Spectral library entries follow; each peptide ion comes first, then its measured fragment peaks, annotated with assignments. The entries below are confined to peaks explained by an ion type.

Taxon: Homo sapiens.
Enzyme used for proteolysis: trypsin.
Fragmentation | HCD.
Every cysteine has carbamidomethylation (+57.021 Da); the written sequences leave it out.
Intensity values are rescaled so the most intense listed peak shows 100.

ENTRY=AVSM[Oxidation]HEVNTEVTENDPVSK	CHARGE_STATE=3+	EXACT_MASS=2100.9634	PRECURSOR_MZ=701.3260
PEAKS
102.055=31.5 [imm. E]
110.072=60.0 [imm. H]
129.102=84.2 [y1-H2O]
130.086=29.4 [y1-NH3]
143.118=34.0 [a2]
147.113=47.0 [y1]
171.112=26.5 [b2]
201.123=22.8 [int VT]
213.086=17.3 [int DP]
216.099=18.2 [int NT]
231.097=19.5 [int TE]
234.143=24.6 [y2]
430.265=60.8 [y4]
484.218=26.1 [b9-H2O²⁺]
493.218=20.4 [b9²⁺]
548.740=16.6 [b10-H2O²⁺]
659.328=30.7 [y6]
770.341=40.0 [b7]
788.390=36.3 [y7]
884.389=18.3 [b8]
889.422=100.0 [y8]
988.496=64.4 [y9]
1114.467=41.5 [b10]
Estimated probability: 0.99

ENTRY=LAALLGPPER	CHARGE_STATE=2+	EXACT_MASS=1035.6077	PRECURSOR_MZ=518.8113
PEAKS
102.055=13.0 [imm. E]
157.133=34.6 [a2]
175.119=37.0 [y1]
185.128=63.3 [b2]
227.102=5.6 [int PE]
256.165=78.8 [b3]
298.212=8.9 [int ALL]
341.255=18.7 [a4]
369.250=20.5 [b4]
481.240=5.7 [y4-NH3]
498.266=46.6 [y4]
538.262=6.1 [y5-NH3]
555.288=100.0 [y5]
668.372=74.2 [y6]
781.453=21.2 [y7]
852.491=32.3 [y8]
923.524=16.1 [y9]
Estimated probability: 0.99

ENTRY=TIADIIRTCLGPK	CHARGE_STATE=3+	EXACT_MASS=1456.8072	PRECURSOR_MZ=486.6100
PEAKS
127.087=1.3 [int GP-CO]
129.102=5.7 [y1-H2O]
130.086=2.1 [y1-NH3]
147.113=3.7 [y1]
155.081=1.8 [int GP]
187.071=1.2 [int AD]
187.144=100.0 [a2]
215.139=9.9 [b2]
226.155=4.2 [y2-H2O]
244.165=12.1 [y2]
300.155=3.3 [int IAD]
301.187=10.0 [y3]
414.272=1.7 [y4]
472.768=2.3 [y8²⁺]
529.312=22.6 [y9²⁺]
574.303=1.0 [y5]
586.826=10.2 [y10²⁺]
613.338=1.8 [y11-H2O²⁺]
622.345=95.5 [y11²⁺]
675.348=2.3 [y6]
678.886=8.0 [y12²⁺]
831.446=2.9 [y7]
927.508=2.2 [y8-NH3]
Estimated probability: 0.99